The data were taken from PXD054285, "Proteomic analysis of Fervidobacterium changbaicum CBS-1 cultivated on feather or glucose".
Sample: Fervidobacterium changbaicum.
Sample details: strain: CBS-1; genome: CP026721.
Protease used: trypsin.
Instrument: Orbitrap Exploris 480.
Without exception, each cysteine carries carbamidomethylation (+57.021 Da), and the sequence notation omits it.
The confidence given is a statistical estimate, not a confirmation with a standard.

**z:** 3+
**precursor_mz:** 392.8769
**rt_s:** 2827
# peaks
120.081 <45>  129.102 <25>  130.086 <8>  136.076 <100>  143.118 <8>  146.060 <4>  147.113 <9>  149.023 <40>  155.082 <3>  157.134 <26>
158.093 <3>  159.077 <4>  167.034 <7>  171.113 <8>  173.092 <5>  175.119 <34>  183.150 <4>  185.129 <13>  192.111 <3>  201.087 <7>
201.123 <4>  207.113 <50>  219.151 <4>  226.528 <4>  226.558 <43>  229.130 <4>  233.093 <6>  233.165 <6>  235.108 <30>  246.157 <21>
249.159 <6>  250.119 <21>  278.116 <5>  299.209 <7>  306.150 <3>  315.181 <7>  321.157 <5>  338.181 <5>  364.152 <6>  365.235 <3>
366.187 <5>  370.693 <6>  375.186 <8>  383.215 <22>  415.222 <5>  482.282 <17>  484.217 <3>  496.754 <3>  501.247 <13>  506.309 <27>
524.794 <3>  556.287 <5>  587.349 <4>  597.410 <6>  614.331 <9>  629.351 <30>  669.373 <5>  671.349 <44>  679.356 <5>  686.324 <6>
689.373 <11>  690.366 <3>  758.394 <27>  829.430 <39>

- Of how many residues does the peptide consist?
  Peptide length = 10 residues.

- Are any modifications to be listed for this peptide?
  Negative.

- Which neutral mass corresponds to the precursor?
  Mass (neutral) 1175.609 Da, computed as (m/z − 1.00728) × 3.

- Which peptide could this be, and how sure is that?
  IAYAEFVHAR 99%

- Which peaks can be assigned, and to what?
  120.08 = imm F; 136.08 = imm Y; 157.13 = a_2; 158.09 = y_1-17; 173.09 = internal AE-28; 175.12 = y_1; 185.13 = b_2; 192.11 = y_3^2; 201.09 = internal AE; 207.11 = internal AY-28; 229.13 = y_2-17; 235.11 = internal AY; 246.16 = y_2; 315.18 = y_5^2; 364.15 = internal YAE; 366.19 = y_3-17; 370.69 = y_6-18^2; 383.22 = y_3; 415.22 = y_7^2; 482.28 = y_4; 496.75 = y_8^2; 629.35 = y_5; 758.39 = y_6; 829.43 = y_7

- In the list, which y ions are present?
  y1, y2, y3, y4, y5, y6, y7 and y8.

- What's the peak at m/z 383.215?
  The ion observed at m/z 383.215 is y_3. It represents the last 3 residues (HAR), charge 1+.

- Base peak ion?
  At m/z 136.076: imm Y, corresponding to the immonium ion of tyrosine.